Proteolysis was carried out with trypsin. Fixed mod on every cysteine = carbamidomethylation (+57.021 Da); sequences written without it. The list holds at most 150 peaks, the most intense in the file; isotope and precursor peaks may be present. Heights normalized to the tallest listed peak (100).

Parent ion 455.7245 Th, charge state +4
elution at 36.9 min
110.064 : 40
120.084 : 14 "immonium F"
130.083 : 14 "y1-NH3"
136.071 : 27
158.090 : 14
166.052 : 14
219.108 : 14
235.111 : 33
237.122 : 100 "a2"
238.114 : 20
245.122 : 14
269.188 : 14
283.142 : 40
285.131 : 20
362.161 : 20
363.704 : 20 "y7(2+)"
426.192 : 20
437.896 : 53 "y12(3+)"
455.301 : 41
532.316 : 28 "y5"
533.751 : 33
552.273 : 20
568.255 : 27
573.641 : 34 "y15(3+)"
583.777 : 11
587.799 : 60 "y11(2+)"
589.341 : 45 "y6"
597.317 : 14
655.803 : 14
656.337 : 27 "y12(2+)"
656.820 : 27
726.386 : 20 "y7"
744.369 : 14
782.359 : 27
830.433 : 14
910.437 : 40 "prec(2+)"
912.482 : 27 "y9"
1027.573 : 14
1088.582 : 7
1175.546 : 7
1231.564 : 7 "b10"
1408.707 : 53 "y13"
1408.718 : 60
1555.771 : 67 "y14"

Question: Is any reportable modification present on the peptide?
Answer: No.

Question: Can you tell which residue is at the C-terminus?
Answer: K = lysine.

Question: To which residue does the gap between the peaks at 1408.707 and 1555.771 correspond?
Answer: gap=147.064; residue=phenylalanine (F); residue mass=147.068

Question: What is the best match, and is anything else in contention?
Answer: TYFPHFDVSHGSAQVK (99%)

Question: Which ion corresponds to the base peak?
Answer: m/z 237.122, ion a2, the first 2 residues (TY), charge 1+, minus CO.